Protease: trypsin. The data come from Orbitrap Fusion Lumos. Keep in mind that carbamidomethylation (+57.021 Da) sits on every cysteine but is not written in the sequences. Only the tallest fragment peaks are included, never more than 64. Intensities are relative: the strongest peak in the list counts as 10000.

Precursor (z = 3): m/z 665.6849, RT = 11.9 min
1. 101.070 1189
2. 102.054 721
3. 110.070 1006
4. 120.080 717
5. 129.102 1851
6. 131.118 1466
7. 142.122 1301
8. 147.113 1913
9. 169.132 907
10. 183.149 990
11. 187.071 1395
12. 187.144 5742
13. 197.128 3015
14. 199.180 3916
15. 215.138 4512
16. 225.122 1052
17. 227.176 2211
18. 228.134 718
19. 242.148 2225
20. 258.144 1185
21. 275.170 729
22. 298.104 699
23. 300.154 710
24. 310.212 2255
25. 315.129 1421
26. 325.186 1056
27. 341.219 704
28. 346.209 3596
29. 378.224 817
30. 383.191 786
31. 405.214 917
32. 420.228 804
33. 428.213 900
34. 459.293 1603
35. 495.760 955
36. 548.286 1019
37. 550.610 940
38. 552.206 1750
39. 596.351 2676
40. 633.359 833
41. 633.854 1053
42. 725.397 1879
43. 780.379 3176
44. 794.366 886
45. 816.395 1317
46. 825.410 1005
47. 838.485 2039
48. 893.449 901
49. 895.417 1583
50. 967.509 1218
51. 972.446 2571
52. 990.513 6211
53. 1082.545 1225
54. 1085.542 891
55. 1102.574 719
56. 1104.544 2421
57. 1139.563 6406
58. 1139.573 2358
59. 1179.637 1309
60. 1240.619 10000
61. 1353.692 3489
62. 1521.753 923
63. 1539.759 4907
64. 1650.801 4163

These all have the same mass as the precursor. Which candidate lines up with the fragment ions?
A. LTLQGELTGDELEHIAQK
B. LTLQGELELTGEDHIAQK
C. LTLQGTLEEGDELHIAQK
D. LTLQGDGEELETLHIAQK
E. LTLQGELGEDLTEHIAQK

A: LTLQGELTGDELEHIAQK. Compare the matched b and y ions: 15 for A, 10 for B, 10 for C, 8 for D and 11 for E.

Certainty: very high, 99%
Peak identities:
- imm. Q, 101.07
- imm. E, 102.05
- imm. H, 110.07
- y1-18, 129.10
- y1, 147.11
- internal GE, 187.07
- a2, 187.14
- b2-18, 197.13
- b2, 215.14
- internal LQ, 242.15
- y2-17, 258.14
- y2, 275.17
- internal GEL, 300.15
- b3-18, 310.21
- internal QGE, 315.13
- y3, 346.21
- internal LQGE, 428.21
- y4, 459.29
- y5, 596.35
- y6, 725.40
- b15^2, 825.41
- y7, 838.49
- y8, 967.51
- y9, 1082.55
- b11-18, 1139.56
- y10, 1139.57
- y11, 1240.62
- y12, 1353.69
- y14-18, 1521.75
- y14, 1539.76
- y15-17, 1650.80